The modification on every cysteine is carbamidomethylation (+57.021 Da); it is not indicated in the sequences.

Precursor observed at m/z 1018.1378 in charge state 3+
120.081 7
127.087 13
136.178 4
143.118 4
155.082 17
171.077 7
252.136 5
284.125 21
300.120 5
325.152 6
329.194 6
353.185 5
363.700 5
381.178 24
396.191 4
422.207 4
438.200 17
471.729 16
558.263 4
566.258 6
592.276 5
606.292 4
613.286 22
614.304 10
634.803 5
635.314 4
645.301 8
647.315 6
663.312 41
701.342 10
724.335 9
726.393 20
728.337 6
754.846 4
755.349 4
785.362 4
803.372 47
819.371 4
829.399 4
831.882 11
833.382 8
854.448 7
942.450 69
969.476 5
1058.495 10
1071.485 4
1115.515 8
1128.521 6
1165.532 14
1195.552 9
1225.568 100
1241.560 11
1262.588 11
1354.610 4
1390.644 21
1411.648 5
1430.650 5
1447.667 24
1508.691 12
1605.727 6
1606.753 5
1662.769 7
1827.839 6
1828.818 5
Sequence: GPP[Oxidation]GPP[Oxidation]GAP[Oxidation]GPQGFQGPPGEPGEP[Oxidation]GASGPMGPR [moderate, 65%] / GPP[Oxidation]GP[Oxidation]PGAP[Oxidation]GPQGFQGPPGEPGEP[Oxidation]GASGPMGPR [very low, 5%]
The fragments leave the site open.
Observed mass: 3051.392 Da
Fragment matches, taking the likeliest candidate: {"120.081": "immonium F", "127.087": "a2", "155.082": "b2", "171.077": "P[Oxidation]G internal", "252.136": "GPP internal", "284.125": "PGE internal", "300.120": "GEP[Oxidation] internal", "325.152": "b4", "329.194": "y3", "381.178": "P[Oxidation]GPP[Oxidation] internal", "396.191": "P[Oxidation]GPQ internal", "422.207": "b5", "438.200": "P[Oxidation]GPP[Oxidation]G internal", "471.729": "y10++", "592.276": "b7", "613.286": "y13++", "614.304": "y6", "635.314": "a8", "645.301": "b8-H2O", "663.312": "b8", "701.342": "y7", "754.846": "y16++", "755.349": "y8-NH3", "803.372": "y17++", "829.399": "y9", "831.882": "y18++", "833.382": "b10", "942.450": "y10", "1058.495": "b12", "1071.485": "y11", "1115.515": "b13", "1128.521": "y12", "1195.552": "y25++", "1225.568": "y13", "1262.588": "b14", "1354.610": "y14", "1390.644": "b15", "1430.650": "b16-NH3", "1447.667": "b16", "1508.691": "y16", "1605.727": "y17", "1662.769": "y18", "1827.839": "b20"}

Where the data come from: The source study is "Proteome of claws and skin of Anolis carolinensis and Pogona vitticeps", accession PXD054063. The study's record names Anolis carolinensis and Pogona vitticeps. Experimental condition: material: back skin. The proteins underwent trypsin digestion. The fragmentation method was HCD, and the measurements were made on Orbitrap Exploris 480.